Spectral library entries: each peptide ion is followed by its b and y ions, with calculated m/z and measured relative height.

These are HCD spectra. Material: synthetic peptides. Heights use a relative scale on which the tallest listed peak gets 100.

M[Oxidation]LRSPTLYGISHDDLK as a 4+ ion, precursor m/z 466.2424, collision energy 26
147.1128; 43 y1
260.1969; 100 y2
301.1600; 5 b5^2
314.1585; 3 y5^2
349.8417; 6 y9^3
351.6838; 13 b6^2
357.6745; 5 y6^2
375.2238; 3 y3
414.2165; 5 y7^2
442.7273; 52 y8^2
490.2508; 14 y4
504.2599; 18 b4
524.2589; 96 y9^2
572.3090; 5 y15^3
580.8010; 60 y10^2
627.3097; 12 y5
702.3604; 46 b6
714.3417; 43 y6
815.4444; 26 b7
827.4258; 5 y7
884.4472; 28 y8
1047.5105; 10 y9

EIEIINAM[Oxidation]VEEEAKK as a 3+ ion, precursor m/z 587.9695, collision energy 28
147.1128; 6 y1
243.1339; 20 b2
275.2078; 4 y2
346.2449; 5 y3
372.1765; 5 b3
475.2875; 3 y4
485.2606; 3 b4
490.2419; 6 y8^2
525.7604; 17 y9^2
582.7819; 59 y10^2
604.3301; 6 y5
639.3239; 100 y11^2
695.8660; 44 y12^2
733.3727; 13 y6
760.3873; 38 y13^2
816.9293; 1 y14^2
832.4411; 13 y7
979.4765; 10 y8
1050.5135; 14 y9
1164.5565; 14 y10
1277.6406; 3 y11

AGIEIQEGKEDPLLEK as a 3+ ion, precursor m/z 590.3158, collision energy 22
129.0659; 6 b2
147.1128; 1 y1
242.1499; 15 b3
276.1554; 1 y2
300.1918; 2 y5^2
357.7053; 1 y6^2
371.1925; 10 b4
389.2395; 1 y3
463.7507; 1 b9^2
484.2766; 4 b5
486.2740; 1 y8^2
502.3235; 1 y4
514.7848; 6 y9^2
528.2720; 1 b10^2
579.3060; 6 y10^2
585.7855; 8 b11^2
599.3763; 10 y5
612.3351; 1 b6
643.3353; 18 y11^2
690.8539; 1 b13^2
699.8774; 43 y12^2
714.4033; 1 y6
741.3777; 1 b7
747.3959; 1 b14^2
764.3987; 100 y13^2
798.3992; 1 b8
811.9172; 1 b15^2
820.9407; 18 y14^2
843.4458; 2 y7
849.4514; 28 y15^2
1028.5623; 1 y9
1055.5367; 1 b10
1157.6049; 1 y10
1170.5637; 1 b11
1380.7006; 1 b13

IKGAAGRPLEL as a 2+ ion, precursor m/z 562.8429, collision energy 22
132.1019; 1 y1
242.1863; 54 b2
261.1445; 1 y2
299.2078; 2 b3
370.2449; 7 b4
432.7743; 2 b9^2
441.2820; 8 b5
471.2813; 5 y4
497.2956; 23 b10^2
498.3035; 1 b6
506.3009; 59 y10^2
627.3824; 1 y5
654.4045; 5 b7
684.4039; 13 y6
755.4410; 15 y7
826.4781; 5 y8
864.5414; 1 b9
883.4996; 100 y9
1011.5945; 1 y10

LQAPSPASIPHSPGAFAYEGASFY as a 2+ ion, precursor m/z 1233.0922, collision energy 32
182.0812; 6 y1
242.1499; 100 b2
313.1870; 54 b3
329.1496; 27 y2
410.2398; 4 b4
416.1816; 5 y3
497.2718; 9 b5
544.2402; 5 y5
665.3617; 7 b7
673.2828; 6 y6
752.3937; 7 b8
815.4229; 4 b17^2
836.3461; 4 y7
865.4778; 11 b9
907.3832; 2 y8
961.4758; 3 b19^2
984.9600; 3 y19^2
989.9865; 3 b20^2
1025.5051; 4 b21^2
1077.0023; 7 y21^2
1099.5895; 10 b11
1186.6215; 18 b12
1279.5630; 20 y12
1340.6957; 3 b14
1366.5950; 5 y13
1411.7328; 7 b15
1503.6539; 5 y14
1558.8013; 6 b16
1600.7067; 34 y15
1629.8384; 9 b17
1713.7908; 3 y16
1792.9017; 4 b18
1800.8228; 4 y17
1921.9443; 4 b19
1968.9126; 7 y19

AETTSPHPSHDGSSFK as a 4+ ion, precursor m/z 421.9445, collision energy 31
147.1128; 66 y1
201.0870; 79 b2
294.1812; 24 y2
302.1347; 5 b3
366.8369; 29 y10^3
381.2133; 13 y3
389.1799; 32 y7^2
399.1879; 24 y11^3
428.1985; 13 y12^3
432.6960; 23 y8^2
468.2453; 7 y4
481.2223; 100 y9^2
525.2667; 51 y5
549.7518; 83 y10^2
598.2782; 33 y11^2
640.2937; 48 y6
641.7942; 21 y12^2
692.3180; 17 y13^2
777.3526; 28 y7

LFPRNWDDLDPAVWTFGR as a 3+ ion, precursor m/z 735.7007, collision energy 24
175.1190; 4 y1
232.1404; 4 y2
261.1598; 29 b2
333.6715; 3 y5^2
379.2088; 9 y3
465.2350; 2 b7^2
467.2507; 100 y8^2
480.2565; 23 y4
522.7485; 4 b8^2
524.7642; 6 y9^2
579.2905; 2 b9^2
636.8040; 24 b10^2
666.3358; 72 y5
685.3304; 7 b11^2
720.8489; 15 b12^2
765.4042; 30 y6
770.3832; 9 b13^2
836.4413; 12 y7
929.4628; 4 b7
933.4941; 71 y8
972.9712; 45 y16^2
1044.4897; 12 b8
1046.5054; 5 y17^2
1048.5210; 14 y9
1157.5739; 10 b9
1161.6051; 2 y10
1272.6007; 57 b10
1276.6321; 3 y11
1440.6907; 5 b12
1539.7590; 2 b13

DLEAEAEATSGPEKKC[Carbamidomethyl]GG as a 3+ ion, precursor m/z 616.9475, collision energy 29
229.1183; 60 b2
293.0914; 13 y3
358.1609; 27 b3
388.1920; 1 y7^2
416.7027; 4 y8^2
421.1864; 10 y4
429.1980; 9 b4
460.2187; 6 y9^2
510.7426; 10 y10^2
546.2611; 25 y11^2
549.2814; 9 y5
558.2406; 3 b5
610.7824; 26 y12^2
646.3010; 62 y13^2
710.8223; 55 y14^2
746.3408; 100 y15^2
775.3767; 12 y7
810.8621; 92 y16^2
832.3982; 17 y8
919.4302; 17 y9
1020.4778; 18 y10
1091.5150; 13 y11
1220.5576; 3 y12
1291.5947; 2 y13

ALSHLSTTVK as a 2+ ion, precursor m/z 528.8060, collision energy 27
147.1128; 21 y1
185.1284; 18 b2
246.1812; 6 y2
272.1605; 5 b3
347.2289; 2 y3
393.2294; 36 y7^2
406.2191; 1 b8^2
409.2194; 9 b4
436.7455; 100 y8^2
448.2766; 4 y4
493.2875; 19 y9^2
522.3035; 12 b5
535.3086; 23 y5
609.3355; 3 b6
648.3926; 25 y6
710.3832; 1 b7
785.4516; 11 y7
811.4308; 5 b8
872.4836; 31 y8
910.4993; 4 b9
985.5677; 1 y9

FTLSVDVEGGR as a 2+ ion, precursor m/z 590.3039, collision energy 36
175.1190; 12 y1
232.1404; 1 y2
249.1234; 30 b2
289.1619; 24 y3
362.2074; 1 b3
418.2045; 16 y4
449.2395; 3 b4
517.2729; 56 y5
632.2998; 54 y6
731.3682; 38 y7
818.4003; 100 y8
931.4843; 71 y9
1032.5320; 11 y10

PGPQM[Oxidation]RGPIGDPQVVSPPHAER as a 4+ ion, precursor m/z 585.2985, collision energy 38
155.0815; 11 b2
175.1190; 27 y1
256.6324; 8 y4^2
305.1588; 20 y5^2
353.6852; 30 y6^2
375.1987; 6 y3
380.1928; 4 b4
397.2012; 6 y7^2
419.2054; 4 b8^2
475.7475; 10 b9^2
504.2582; 9 b10^2
512.2576; 13 y4
561.7717; 100 b11^2
609.3104; 51 y5
674.3273; 50 b13^2
706.3631; 51 y6
723.8616; 10 b14^2
773.3958; 4 b15^2
793.3951; 53 y7
892.4636; 21 y8
950.4877; 4 b9
991.5320; 9 y9
1007.5091; 3 b10
1122.5360; 10 b11

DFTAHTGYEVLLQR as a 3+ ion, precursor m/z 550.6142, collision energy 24
175.1190; 8 y1
208.6344; 4 y3^2
263.1026; 21 b2
265.1765; 17 y4^2
303.1775; 29 y2
314.7107; 10 y5^2
364.1503; 3 b3
365.6614; 1 b7^2
379.2320; 2 y6^2
416.2616; 98 y3
435.1874; 1 b4
447.1931; 4 b8^2
460.7636; 1 y7^2
511.7143; 21 b9^2
529.3456; 100 y4
539.7982; 1 y9^2
561.2485; 13 b10^2
572.2463; 3 b5
608.3276; 13 y10^2
617.7906; 4 b11^2
628.4141; 44 y5
643.8462; 11 y11^2
673.2940; 2 b6
694.3701; 95 y12^2
730.3155; 5 b7
757.4567; 11 y6
767.9042; 1 y13^2
893.3788; 12 b8
920.5200; 1 y7
977.5414; 3 y8
1022.4214; 48 b9
1078.5891; 4 y9
1121.4899; 27 b10
1215.6481; 1 y10
1234.5739; 4 b11
1347.6580; 1 b12

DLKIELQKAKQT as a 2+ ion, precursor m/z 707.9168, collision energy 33
120.0655; 4 y1
229.1183; 19 b2
248.1241; 42 y2
357.2133; 40 b3
376.2191; 39 y3
447.2562; 21 y4
470.2973; 100 b4
473.2718; 1 y8^2
520.3110; 4 b9^2
529.8138; 6 y9^2
575.3511; 38 y5
584.3585; 28 b10^2
593.8613; 68 y10^2
599.3399; 39 b5
648.3877; 58 b11^2
650.4034; 28 y11^2
703.4097; 19 y6
712.4240; 20 b6
816.4938; 35 y7
840.4825; 12 b7
945.5364; 63 y8
968.5775; 10 b8
1039.6146; 19 b9
1058.6205; 55 y9
1167.7096; 15 b10
1186.7155; 8 y10

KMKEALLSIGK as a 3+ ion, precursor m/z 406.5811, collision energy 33
147.1128; 18 y1
202.6288; 1 y4^2
204.1343; 100 y2
260.1427; 9 b2
294.6623; 1 b5^2
317.2183; 31 y3
351.2044; 6 b6^2
388.2377; 4 b3
404.2504; 76 y4
479.8002; 2 y9^2
517.3344; 42 y5
545.3204; 18 y10^2
588.3174; 11 b5
630.4185; 6 y6
701.4014; 16 b6
814.4855; 1 b7
830.4982; 5 y8
901.5176; 3 b8